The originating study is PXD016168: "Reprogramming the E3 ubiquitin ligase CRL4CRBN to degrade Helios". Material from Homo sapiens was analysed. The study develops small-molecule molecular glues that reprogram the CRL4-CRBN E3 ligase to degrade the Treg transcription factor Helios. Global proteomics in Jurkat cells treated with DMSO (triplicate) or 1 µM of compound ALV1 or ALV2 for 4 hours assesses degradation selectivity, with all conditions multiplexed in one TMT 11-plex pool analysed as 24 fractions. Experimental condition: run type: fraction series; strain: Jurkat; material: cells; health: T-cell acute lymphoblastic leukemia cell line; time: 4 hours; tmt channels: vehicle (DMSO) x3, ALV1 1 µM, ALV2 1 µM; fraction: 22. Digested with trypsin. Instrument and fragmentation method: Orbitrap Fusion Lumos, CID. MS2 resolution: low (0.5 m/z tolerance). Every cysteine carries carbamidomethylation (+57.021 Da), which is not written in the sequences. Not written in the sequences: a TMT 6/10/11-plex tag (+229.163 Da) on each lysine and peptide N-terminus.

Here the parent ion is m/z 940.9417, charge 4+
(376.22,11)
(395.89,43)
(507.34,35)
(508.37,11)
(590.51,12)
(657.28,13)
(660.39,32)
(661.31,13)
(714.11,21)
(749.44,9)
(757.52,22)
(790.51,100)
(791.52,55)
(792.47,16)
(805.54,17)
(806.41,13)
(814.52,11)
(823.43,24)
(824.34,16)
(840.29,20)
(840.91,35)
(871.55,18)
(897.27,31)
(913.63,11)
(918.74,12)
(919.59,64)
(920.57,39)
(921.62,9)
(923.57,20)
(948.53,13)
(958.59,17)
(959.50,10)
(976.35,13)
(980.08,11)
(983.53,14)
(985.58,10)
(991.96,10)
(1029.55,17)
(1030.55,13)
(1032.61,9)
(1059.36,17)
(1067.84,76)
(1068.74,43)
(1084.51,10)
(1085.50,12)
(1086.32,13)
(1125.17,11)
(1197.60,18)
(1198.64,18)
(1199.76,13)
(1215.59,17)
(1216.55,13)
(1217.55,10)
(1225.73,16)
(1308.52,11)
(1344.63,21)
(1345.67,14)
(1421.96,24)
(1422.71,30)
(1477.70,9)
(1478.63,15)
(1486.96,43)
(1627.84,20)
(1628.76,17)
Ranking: {"DSDIYCTLNDSNPSLCNSEAENIEPSVMK": "90%"}
Chemical formula: C150[13C]8H252N38[15N]2O59S3
Calculated monoisotopic mass: 3759.7320 Da
Precursor error: +1.5 ppm
Explained intensity: 47%
Cleavages seen: 12 of 28
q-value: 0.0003
Protein match: Histone-lysine N-methyltransferase SETD2 (SETD2, Q9BYW2)
Protein's organism: Homo sapiens
Annotated peaks:
ion	m/z
y1	376.22
y2	507.34
y5	790.51
y5^2	395.89
y6	919.59
y7	1032.61
y17^2	1067.84
y20^2	1225.73
b4	660.39
b5	823.43
b6	983.53
b7	1084.51
b8	1197.60
b12^2	814.52
b23^2	1421.96
b12 or b27^2	1627.84
y2 M+1	508.37
b4 M+1	661.31
y5 M+1	791.52
b5 M+1	824.34
y6 M+1	920.57